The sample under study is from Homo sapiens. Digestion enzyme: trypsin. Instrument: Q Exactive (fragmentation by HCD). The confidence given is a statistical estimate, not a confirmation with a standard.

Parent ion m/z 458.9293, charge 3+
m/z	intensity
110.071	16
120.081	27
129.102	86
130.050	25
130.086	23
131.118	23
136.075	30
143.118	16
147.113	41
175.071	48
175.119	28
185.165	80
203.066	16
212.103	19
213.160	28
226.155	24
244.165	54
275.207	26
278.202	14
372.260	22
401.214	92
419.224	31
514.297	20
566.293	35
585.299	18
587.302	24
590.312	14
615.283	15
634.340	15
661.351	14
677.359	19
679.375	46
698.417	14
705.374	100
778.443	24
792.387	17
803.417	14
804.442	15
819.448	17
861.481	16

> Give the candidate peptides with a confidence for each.
KKGVAVDYLPER, 0.99

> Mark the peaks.
  401.21 y3
  129.10 b2²⁺
  136.08 immonium Y
  175.12 y1
  514.30 y4
  677.36 y5
  792.39 y6
  861.48 b8
  698.42 b7

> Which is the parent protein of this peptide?
Prolyl 4-hydroxylase subunit alpha-1 (P4HA1, P13674), residues 275 to 286.

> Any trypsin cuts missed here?
Missed cleavages: 2; C-terminal to K1 and K2.